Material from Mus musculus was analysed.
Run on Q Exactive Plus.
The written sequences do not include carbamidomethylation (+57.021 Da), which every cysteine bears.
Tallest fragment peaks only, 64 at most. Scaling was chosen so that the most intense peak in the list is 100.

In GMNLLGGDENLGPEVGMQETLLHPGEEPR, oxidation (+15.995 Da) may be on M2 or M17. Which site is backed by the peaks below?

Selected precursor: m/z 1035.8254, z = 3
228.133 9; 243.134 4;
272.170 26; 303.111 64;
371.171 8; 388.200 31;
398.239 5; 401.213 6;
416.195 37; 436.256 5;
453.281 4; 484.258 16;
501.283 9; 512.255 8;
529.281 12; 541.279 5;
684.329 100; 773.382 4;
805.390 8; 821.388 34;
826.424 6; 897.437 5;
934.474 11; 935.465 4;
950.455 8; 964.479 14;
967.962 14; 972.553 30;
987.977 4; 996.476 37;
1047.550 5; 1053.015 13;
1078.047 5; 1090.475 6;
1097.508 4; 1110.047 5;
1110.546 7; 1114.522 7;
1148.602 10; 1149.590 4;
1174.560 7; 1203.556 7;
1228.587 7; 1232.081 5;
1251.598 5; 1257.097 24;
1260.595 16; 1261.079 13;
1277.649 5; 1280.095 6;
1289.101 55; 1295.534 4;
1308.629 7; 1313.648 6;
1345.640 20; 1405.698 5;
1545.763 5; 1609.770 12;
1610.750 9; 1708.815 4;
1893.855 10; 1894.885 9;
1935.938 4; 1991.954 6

The modified site is M17, giving GMNLLGGDENLGPEVGM[+15.9949]QETLLHPGEEPR. There is a fit between b3 at 303.111, y18 2+ at 996.476 and y24 2+ at 1289.101 and M17, and none between b3 at 303.111, y18 2+ at 996.476 and y24 2+ at 1289.101 and M2.

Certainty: 99%
Marked peaks: int NL at 228.133, y2 at 272.170, b3 at 303.111, a4 at 388.200, int NLLG at 398.239, y3 at 401.213, b4 at 416.195, a5 at 501.283, b5-NH3 at 512.255, b5 at 529.281, y6 at 684.329, y14-CH4SO 2+ at 773.382, y14 2+ at 805.390, y7 at 821.388, y8 at 934.474, y8 isotope at 935.465, y18-CH4SO 2+ at 964.479, y17 2+ at 967.962, y18-NH3 2+ at 987.977, y18 2+ at 996.476, y9 at 1047.550, y19 2+ at 1053.015, y20-CH4SO 2+ at 1078.047, b11-NH3 at 1097.508, y20 2+ at 1110.047, y20 2+ isotope at 1110.546, b11 at 1114.522, y10 at 1148.602, y10 isotope at 1149.590, y21 2+ at 1174.560, y23-CH4SO 2+ at 1228.587, y22 2+ at 1232.081, y24-CH4SO 2+ at 1257.097, y23 2+ at 1260.595, y23 2+ isotope at 1261.079, y11 at 1277.649, b25-NH3 2+ at 1280.095, y24 2+ at 1289.101, y25-CH4SO 2+ at 1313.648, y25 2+ at 1345.640, y12 at 1405.698, y14-CH4SO at 1545.763, y14 at 1609.770, y14 isotope at 1610.750, y15 at 1708.815, b19-CH4SO at 1893.855, b19-CH4SO isotope at 1894.885, y18 at 1991.954